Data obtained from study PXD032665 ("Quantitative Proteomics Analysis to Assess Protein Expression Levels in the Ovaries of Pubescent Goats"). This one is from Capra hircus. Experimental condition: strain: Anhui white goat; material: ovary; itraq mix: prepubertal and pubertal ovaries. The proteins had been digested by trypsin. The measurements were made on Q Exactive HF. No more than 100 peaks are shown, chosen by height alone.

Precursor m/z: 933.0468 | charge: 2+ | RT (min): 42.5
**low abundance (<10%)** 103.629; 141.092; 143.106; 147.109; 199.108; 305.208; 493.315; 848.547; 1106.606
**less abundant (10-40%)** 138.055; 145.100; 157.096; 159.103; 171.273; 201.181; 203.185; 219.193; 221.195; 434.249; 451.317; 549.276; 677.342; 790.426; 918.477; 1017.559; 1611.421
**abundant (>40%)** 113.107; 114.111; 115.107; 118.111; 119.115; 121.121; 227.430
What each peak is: reporter at 113.107; reporter at 114.111; reporter at 115.107; reporter at 118.111; reporter at 119.115; reporter at 121.121; b1 at 434.249; y1 at 451.317; b2 at 549.276; b3 at 677.342; b4 at 790.426; y5 at 848.547; b5 at 918.477; b6 at 1017.559
Shortlist:
- [iTRAQ8plex]-EDQIQVIGNLK[iTRAQ8plex]: 0.99
PTMs: an iTRAQ 8-plex tag on the N-terminus and an iTRAQ 8-plex tag on K11
Monoisotopic mass: 1864.0879 Da
Precursor mass error: -4.8 ppm
Explained intensity: 70%
Bond coverage: 7 of 10
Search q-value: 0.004
Precursor neutral mass: 1864.079 Da
Residues whose order the peaks leave open: I7-L10